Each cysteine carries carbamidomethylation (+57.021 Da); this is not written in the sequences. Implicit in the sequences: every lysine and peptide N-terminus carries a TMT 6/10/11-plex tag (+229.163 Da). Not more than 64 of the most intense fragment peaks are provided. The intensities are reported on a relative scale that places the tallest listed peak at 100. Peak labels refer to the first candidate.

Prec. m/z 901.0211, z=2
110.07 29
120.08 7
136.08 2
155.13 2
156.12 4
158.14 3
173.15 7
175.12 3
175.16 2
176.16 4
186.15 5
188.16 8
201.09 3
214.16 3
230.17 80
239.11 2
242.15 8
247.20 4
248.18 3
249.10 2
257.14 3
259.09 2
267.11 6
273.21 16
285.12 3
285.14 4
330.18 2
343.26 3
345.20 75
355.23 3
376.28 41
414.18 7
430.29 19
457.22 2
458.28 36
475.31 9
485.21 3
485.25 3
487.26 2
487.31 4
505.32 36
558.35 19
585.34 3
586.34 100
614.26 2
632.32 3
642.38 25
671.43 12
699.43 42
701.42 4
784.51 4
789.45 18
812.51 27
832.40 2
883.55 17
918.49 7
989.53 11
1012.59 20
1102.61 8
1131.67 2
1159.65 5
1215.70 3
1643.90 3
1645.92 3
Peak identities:
mz,ion
586.34,b3
230.17,cleaved tag
345.20,b1
699.43,b4
376.28,y1
458.28,b2
505.32,y2
110.07,imm. H
812.51,b5
642.38,y3
1012.59,b7
558.35,a3
430.29,a2
789.45,y4
883.55,b6
671.43,a4
989.53,y6
1102.61,y7
242.15,internal-LQ
120.08,imm. F
918.49,y5
414.18,internal-EFH
267.11,internal-HE
1159.65,b8
285.14,internal-FH
487.31,y2-18
784.51,a5
1215.70,y8
485.21,internal-AEFH
201.09,internal-AE
257.14,internal-FH-28
355.23,internal-LQI
214.16,internal-LQ-28
239.11,internal-HE-28
249.10,internal-HE-18
1131.67,a8
Proposed sequence: DLQILAEFHEK [0.99]
Mods: only the fixed ones
Molecular formula: C77[13C]8H135N17[15N]2O23
Monoisotopic mass: 1800.0187 Da
Bonds covered: 10 of 10
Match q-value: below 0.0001
Residues the ladder does not order: none

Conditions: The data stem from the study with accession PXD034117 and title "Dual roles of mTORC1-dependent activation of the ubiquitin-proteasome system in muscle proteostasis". Sample origin: Mus musculus. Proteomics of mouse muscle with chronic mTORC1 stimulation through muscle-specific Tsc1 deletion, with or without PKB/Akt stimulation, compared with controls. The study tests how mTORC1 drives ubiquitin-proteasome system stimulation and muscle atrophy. The proteins underwent trypsin digestion. What were the spectra measured on? Q Exactive HF.